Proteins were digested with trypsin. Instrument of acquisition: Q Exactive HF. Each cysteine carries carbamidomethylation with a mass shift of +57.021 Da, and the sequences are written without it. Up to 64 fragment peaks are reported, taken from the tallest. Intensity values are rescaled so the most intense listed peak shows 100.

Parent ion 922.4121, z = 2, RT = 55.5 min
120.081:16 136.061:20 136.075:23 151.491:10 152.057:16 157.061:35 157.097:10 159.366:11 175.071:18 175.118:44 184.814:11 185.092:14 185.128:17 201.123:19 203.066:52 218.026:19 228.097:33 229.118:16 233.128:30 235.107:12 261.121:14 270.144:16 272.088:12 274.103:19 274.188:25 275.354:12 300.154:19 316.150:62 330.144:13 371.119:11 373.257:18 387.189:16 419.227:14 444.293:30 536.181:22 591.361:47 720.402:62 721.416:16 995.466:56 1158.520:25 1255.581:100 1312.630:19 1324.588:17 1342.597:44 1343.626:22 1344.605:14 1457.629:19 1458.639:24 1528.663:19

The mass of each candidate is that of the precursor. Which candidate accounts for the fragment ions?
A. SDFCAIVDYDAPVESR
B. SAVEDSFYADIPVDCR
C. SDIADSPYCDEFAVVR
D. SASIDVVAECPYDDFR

SDIADSPYCDEFAVVR (C).

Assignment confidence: near certain, 99%
Fragment annotation:
1255.581	y(10)
316.150	b(3)
720.402	y(6)
995.466	y(8)
203.066	b(2)
591.361	y(5)
175.118	y(1)
1342.597	y(11)
444.293	y(4)
233.128	internal-PY-28
1158.520	y(9)
274.188	y(2)
1458.639	y(12) iso1
136.075	immonium Y
536.181	internal-PYCD
274.103	internal-ADS
1528.663	y(13)
201.123	internal-DI-28
300.154	internal-DIA
1457.629	y(12)
373.257	y(3)
175.071	a(2)
1324.588	y(11)-18
185.128	internal-IA
387.189	b(4)
120.081	immonium F
229.118	internal-DI
261.121	internal-PY
185.092	internal-SP
157.097	internal-SP-28